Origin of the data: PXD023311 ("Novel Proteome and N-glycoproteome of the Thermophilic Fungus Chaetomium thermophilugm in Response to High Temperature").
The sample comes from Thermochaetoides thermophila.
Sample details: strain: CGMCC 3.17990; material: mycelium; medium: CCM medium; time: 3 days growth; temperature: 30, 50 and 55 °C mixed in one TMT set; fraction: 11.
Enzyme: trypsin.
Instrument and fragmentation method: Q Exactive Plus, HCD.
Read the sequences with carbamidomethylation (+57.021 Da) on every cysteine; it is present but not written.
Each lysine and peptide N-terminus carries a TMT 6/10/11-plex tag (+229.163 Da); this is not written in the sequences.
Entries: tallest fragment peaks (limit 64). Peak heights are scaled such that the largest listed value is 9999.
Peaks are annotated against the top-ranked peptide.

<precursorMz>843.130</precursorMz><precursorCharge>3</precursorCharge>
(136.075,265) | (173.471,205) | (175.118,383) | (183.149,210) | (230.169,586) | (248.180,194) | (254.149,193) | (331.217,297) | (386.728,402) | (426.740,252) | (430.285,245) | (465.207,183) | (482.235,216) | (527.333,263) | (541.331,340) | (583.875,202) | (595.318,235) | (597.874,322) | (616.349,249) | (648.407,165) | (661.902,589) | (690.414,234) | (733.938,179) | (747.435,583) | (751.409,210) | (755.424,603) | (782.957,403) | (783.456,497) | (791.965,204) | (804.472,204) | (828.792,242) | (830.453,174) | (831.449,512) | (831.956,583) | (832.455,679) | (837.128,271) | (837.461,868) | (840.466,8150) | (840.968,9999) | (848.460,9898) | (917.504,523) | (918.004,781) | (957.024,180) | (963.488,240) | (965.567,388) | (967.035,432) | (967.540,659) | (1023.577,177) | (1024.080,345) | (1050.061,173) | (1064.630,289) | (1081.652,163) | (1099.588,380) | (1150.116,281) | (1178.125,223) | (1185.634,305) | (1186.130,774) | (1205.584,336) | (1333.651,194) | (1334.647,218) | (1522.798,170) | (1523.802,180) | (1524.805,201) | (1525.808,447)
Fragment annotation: imm Y 136.075, y1 175.118, tag ion 230.169, internal PGV 254.149, b1 331.217, b5^2+ 386.728, b6-NH3^2+ 426.740, b2 430.285, y4-NH3 465.207, y4 482.235, b8^2+ 541.331, y5 595.318, b9^2+ 597.874, b4 616.349, b10^2+ 661.902, b11^2+ 690.414, b12^2+ 747.435, y7 751.409, b5-NH3 755.424, b13^2+ 782.957, b13^2+ 13C 783.456, y8-H2O 830.453, b14-NH3^2+ 831.956, b14-NH3^2+ 13C 832.455, precursor-H2O^3+ 837.128, precursor-NH3^3+ 837.461, b14^2+ 840.466, b14^2+ 13C 840.968, y8 848.460, b16^2+ 917.504, b16^2+ 13C 918.004, y9 963.488, b7-NH3 965.567, b17^2+ 967.035, b17^2+ 13C 967.540, b18^2+ 1023.577, b18^2+ 13C 1024.080, b8-NH3 1064.630, b8 1081.652, y12 1205.584, y13 1333.651, y13 13C 1334.647
Hits: {"TVGERPIVIQGNADPGVLYGSR": "near certain, 99%"}
Modifications: only the fixed ones
Molecular formula: C108[13C]4H184N31[15N]O34
Share of listed intensity explained: 88%
Cleavages seen: 16 of 21
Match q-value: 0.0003